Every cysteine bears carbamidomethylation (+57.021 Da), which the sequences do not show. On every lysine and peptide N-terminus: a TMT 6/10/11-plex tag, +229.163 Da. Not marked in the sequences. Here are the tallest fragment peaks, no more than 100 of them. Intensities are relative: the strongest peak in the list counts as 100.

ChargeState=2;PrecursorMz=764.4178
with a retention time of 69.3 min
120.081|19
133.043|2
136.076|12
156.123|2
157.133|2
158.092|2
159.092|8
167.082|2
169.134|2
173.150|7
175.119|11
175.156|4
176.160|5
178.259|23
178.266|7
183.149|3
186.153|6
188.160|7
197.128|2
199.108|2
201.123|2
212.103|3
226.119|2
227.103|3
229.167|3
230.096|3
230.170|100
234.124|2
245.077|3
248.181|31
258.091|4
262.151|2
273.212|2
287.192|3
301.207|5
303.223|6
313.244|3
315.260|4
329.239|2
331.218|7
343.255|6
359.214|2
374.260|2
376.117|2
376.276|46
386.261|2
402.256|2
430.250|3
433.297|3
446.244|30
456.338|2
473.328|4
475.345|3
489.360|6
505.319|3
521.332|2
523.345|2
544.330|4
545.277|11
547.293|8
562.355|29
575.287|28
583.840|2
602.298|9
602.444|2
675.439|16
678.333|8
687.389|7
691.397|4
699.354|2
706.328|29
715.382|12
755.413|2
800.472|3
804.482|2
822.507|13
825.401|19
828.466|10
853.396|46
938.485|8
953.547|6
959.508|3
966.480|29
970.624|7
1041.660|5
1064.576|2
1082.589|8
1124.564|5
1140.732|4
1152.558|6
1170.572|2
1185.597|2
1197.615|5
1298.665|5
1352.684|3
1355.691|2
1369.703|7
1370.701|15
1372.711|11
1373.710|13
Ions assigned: immonium F (120.081); immonium W (159.092); whole tag (230.170); internal DE (245.077); a1 (303.223); b1 (331.218); internal DEM (376.117); y1 (376.276); b2 (446.244); a3 (547.293); y2 (562.355); b3 (575.287); y3 (675.439); a4 (678.333); b4 (706.328); prec-H2O++ (755.413); y4 (822.507); a5 (825.401); b5 (853.396); a6 (938.485); y5 (953.547); b6 (966.480); y6-H2O (1064.576); y6 (1082.589); a7 (1124.564); b7 (1152.558); y7 (1197.615)
Peptide call: TDEMFLWK, probability 0.99
Modified residues: only the fixed ones; Molecular formula: C66[13C]8H112N12[15N]2O18S; Monoisotopic mass: 1526.8209 Da; Precursor mass error: +0.1 ppm; Explained intensity: 57%; Bond coverage: 7 of 7; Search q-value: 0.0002; Neutral mass: 1526.821 Da; Order not fixed by the main ion series: none

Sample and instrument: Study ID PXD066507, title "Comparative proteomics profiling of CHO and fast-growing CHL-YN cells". The sample was taken from Cricetulus griseus. Sample details: tmt channels: CHO-K1-IgG cells, CHL-YN-IgG cells, lung tissue (triplicates); fraction: 12. Cleavage enzyme: trypsin. Fragmentation: HCD; instrument: Orbitrap Fusion Lumos.